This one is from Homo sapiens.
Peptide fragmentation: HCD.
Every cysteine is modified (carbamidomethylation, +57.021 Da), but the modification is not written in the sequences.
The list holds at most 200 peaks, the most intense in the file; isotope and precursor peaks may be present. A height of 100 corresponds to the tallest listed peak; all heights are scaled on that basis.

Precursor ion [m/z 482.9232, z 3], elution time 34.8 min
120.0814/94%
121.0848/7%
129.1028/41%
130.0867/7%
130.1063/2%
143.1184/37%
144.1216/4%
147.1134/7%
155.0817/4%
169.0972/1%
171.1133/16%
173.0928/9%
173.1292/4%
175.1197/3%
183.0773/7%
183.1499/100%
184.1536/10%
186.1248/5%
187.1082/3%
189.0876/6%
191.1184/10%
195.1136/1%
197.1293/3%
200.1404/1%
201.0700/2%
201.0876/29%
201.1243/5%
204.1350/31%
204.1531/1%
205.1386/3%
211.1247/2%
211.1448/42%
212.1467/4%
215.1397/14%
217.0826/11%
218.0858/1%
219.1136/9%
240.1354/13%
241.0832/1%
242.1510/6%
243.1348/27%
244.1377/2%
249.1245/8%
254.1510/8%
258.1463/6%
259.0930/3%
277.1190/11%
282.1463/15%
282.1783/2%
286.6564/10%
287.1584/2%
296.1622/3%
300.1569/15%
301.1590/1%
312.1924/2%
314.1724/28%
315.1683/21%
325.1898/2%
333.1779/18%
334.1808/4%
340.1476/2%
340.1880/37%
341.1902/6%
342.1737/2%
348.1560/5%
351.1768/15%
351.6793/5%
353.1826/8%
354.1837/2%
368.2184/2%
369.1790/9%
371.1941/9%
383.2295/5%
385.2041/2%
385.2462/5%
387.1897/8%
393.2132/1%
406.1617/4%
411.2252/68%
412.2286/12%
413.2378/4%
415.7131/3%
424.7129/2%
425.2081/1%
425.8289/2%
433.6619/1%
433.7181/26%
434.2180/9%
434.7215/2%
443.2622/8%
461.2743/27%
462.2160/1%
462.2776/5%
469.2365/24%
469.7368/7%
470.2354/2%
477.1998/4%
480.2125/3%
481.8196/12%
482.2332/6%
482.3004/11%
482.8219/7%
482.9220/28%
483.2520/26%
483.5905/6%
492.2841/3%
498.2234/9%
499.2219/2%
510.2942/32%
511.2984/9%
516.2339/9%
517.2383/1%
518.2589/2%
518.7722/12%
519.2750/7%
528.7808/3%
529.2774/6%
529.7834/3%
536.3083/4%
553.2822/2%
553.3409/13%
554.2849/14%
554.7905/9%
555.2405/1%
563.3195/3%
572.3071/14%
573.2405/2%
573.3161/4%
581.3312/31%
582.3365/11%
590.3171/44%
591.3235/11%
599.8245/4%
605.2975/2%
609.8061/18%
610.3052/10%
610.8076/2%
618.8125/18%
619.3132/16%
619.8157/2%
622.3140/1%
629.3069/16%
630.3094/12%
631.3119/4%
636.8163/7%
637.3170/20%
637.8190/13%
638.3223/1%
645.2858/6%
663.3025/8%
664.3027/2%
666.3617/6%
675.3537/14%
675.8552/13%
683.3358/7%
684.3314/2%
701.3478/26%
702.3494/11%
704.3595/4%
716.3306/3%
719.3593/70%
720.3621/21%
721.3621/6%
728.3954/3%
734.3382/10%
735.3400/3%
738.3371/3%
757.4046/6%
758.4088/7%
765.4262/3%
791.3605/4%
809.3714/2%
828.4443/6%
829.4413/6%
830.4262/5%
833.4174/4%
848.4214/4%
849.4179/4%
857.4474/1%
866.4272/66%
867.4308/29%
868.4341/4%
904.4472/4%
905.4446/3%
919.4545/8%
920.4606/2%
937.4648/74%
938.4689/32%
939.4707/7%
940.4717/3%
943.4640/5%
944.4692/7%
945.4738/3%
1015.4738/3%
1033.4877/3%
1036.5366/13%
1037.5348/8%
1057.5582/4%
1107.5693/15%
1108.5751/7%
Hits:
1) PLEAVAFEEKEGK [99%]
Chemical formula: C65H103N15O22
Precursor error: +5.2 ppm
Bonds covered: 12 of 12
Species: Homo sapiens
Annotation: Imm-F 120.08; Imm-F 13C 121.08; y1-H2O 129.10; y1-NH3 130.09; y1-H2O 13C 130.11; int AV-CO 143.12; int AV-CO 13C 144.12; y1 147.11; int AV 171.11; int EA-CO 173.09; int EA-H2O 183.08; a2 183.15; a2 13C 184.15; y2-H2O 186.12; y2-NH3 187.11; int AF-CO 191.12; int EA 201.09; y2 204.14; y2 13C 205.14; b2 211.14; b2 13C 212.15; int LE-CO 215.14; int AF 219.11; int EK-H2O 240.14; int EE-H2O 241.08; int AVA 242.15; int LE 243.13; int LE 13C 244.14; int FE-CO 249.12; int EK 258.15; int EE 259.09; int FE 277.12; int EAV-H2O 282.15; y5-H2O^2 286.66; y5-H2O^2 13C 287.16; int LEA-H2O 296.16; int EAV 300.16; int EAV 13C 301.16; a3 312.19; int LEA 314.17; y3-H2O 315.17; y3 333.18; y3 13C 334.18; b3 340.19; b3 13C 341.19; int AFE 348.16; y6-H2O^2 351.18; y6-H2O^2 13C 351.68; int EEK-H2O 369.18; int EAVA 371.19; a4 383.23; int EEK 387.19; b4-H2O 393.21; int FEE 406.16; b4 411.23; b4 13C 412.23; int LEAV 413.24; y7-H2O^2 424.71; y7-NH3^2 425.21; y7^2 433.72; y7^2 13C 434.22; y7^2 13C2 434.72; y4-H2O 443.26; y4 461.27; y4 13C 462.28; y8^2 469.24; y8^2 13C 469.74; y8^2 13C2 470.24; int AFEE 477.20; a5 482.30; prec^3 482.92; prec^3 13C 483.25; prec^3 13C2 483.59; b5-H2O 492.28; b5 510.29; b5 13C 511.30; int EEKE 516.23; int EEKE 13C 517.24; y9^2 518.77; y9^2 13C 519.28; y10^2 554.28; y10^2 13C 554.79; b6-H2O 563.32; y5-H2O 572.31; b6 581.33; b6 13C 582.34; y5 590.32; y5 13C 591.32; y11-H2O^2 609.81; y11-H2O^2 13C 610.31; y11-H2O^2 13C2 610.81; y11^2 618.81; y11^2 13C 619.31; y11^2 13C2 619.82; b11^2 622.31; y12^2 675.35; y12^2 13C 675.86; y6-H2O 701.35; y6-H2O 13C 702.35; y6 719.36; y6 13C 720.36; y6 13C2 721.36; b7 728.40; y7-H2O 848.42; y7-H2O 13C 849.42; b8 857.45; y7 866.43; y7 13C 867.43; y7 13C2 868.43; y8-H2O 919.45; y8-H2O 13C 920.46; y8 937.46; y8 13C 938.47; y8 13C2 939.47; y8 13C3 940.47; y9 1036.54; y9 13C 1037.53; y10 1107.57; y10 13C 1108.58